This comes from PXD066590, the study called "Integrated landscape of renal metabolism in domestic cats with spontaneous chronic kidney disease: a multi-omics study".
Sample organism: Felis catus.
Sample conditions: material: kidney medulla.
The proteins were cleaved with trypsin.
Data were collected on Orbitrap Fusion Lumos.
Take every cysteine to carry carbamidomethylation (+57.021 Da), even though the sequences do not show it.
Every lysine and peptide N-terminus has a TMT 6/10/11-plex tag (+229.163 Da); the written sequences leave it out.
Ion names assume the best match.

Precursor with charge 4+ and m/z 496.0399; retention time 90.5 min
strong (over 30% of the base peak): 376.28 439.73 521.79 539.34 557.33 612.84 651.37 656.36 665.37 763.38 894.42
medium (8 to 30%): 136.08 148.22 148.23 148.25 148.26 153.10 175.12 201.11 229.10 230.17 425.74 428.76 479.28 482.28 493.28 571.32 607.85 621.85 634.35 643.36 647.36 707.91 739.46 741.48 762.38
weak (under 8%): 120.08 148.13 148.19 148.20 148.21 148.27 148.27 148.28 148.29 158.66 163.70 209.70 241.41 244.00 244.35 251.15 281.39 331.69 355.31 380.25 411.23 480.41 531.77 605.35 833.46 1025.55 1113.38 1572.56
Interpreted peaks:
mz,ion
376.28,y1
539.34,y2
739.46,y4
741.48,b4
428.76,b5 2+
493.28,b6 2+
521.79,b7 2+
571.32,b8 2+
621.85,b9 2+
665.37,b10 2+
1025.55,b7-NH3
612.84,b9-H2O 2+
656.36,b10-H2O 2+
136.08,immonium Y
230.17,whole tag
Candidate: ELIRDEGVTSLYK
Confidence: 99%
Formula: C83[13C]8H151N19[15N]2O27; Calculated monoisotopic mass: 1980.1297 Da; Cleavages seen: 9 of 12; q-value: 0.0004; Protein match: Solute carrier family 25 member 20 (SLC25A20, A0ABI8AT07); Species: Felis catus; Neutral mass: 1980.130 Da